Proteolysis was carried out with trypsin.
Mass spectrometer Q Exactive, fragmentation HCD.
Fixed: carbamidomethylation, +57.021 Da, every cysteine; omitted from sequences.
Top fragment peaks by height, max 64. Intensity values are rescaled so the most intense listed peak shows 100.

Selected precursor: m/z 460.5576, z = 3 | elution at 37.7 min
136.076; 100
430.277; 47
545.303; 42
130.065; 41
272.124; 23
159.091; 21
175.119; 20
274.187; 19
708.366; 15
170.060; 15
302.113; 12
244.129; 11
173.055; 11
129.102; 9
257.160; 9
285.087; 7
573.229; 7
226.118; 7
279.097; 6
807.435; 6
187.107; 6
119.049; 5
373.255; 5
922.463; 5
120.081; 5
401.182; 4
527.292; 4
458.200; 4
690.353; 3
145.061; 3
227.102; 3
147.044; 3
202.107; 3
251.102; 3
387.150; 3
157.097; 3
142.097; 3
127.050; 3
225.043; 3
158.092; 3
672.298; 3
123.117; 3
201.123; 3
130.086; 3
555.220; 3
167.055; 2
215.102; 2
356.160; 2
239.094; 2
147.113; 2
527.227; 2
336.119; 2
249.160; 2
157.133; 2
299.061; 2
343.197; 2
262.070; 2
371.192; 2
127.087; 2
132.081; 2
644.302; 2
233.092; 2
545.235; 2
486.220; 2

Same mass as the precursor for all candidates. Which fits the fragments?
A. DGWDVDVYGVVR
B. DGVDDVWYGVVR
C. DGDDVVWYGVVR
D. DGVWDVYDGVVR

D, that is, DGVWDVYDGVVR. Count of matched b and y ions: 7 for A, 7 for B, 5 for C and 13 for D.

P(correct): 99%
Fragment annotation: imm. Y at 136.08, y4 at 430.28, y5 at 545.30, b3 at 272.12, imm. W at 159.09, y1 at 175.12, y2 at 274.19, y6 at 708.37, internal WD at 302.11, a3 at 244.13, b2 at 173.06, internal GV-CO at 129.10, y2-NH3 at 257.16, b5 at 573.23, internal YD at 279.10, y7 at 807.44, internal DV-CO at 187.11, y3 at 373.26, y8 at 922.46, internal VWD at 401.18, y5-H2O at 527.29, b4 at 458.20, y6-H2O at 690.35, a2 at 145.06, internal YD-CO at 251.10, internal GV at 157.10, y1-NH3 at 158.09, b6 at 672.30, b5-H2O at 555.22, internal DV at 215.10, internal YDG at 336.12, internal DGVV at 371.19, a6 at 644.30, a5 at 545.24